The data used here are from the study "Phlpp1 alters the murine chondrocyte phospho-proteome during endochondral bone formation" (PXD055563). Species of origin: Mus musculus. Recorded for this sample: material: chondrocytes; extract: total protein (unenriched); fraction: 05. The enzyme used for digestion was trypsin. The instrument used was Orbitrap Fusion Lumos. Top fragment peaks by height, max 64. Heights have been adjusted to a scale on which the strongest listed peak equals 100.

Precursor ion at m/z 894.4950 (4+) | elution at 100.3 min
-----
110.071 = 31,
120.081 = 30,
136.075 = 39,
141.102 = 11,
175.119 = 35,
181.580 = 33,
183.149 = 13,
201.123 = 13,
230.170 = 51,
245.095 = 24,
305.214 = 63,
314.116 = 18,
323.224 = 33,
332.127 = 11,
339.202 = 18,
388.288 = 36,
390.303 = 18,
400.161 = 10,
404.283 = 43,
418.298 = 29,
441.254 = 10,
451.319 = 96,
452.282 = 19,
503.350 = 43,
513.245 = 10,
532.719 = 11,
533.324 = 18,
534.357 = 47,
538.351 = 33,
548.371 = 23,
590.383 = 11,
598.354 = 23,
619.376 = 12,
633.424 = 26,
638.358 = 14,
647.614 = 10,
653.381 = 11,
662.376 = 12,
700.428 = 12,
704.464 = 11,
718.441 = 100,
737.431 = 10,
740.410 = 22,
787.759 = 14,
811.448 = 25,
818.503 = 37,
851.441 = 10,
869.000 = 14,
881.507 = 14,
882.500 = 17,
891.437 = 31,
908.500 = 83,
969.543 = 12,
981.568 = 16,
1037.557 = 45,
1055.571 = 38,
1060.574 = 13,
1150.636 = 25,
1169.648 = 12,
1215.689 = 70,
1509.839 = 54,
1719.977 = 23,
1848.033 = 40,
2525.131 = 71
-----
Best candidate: [+304.2071]-IDENDVSK[+304.2071]PLQIFHDPPLPASDSK[+304.2071], 99%
Precursor error: +0.2 ppm | Explained intensity: 40% | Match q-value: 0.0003 | Residues the ladder does not order: E3-D5, V6-K8, P9-L10, I12-D15, P16-L18
Peaks accounted for: y1 at 451.319; y2 at 538.351; y3 at 653.381; y4 at 740.410; y5 at 811.448; y6 at 908.500; y9 at 1215.689; b1 at 418.298; b2 at 533.324; b5 at 891.437; b8 at 1509.839; b10 at 1719.977; b11 at 1848.033; a1 at 390.303; int. PLQ at 339.202; int. FHD at 400.161; int. IFHD at 513.245; imm H at 110.071; imm F at 120.081; whole tag at 305.214
Probably co-isolated: [+304.2071]-VVSQYSSLLSPM[+15.9949]SVNAVM[+15.9949]K[+304.2071]/3 at m/z 894.16, with b2 at 503.350; b3 at 590.383; y2 at 598.354; b4 at 718.441; b5 at 881.507; y5 at 882.500; y6 at 981.568; b7 at 1055.571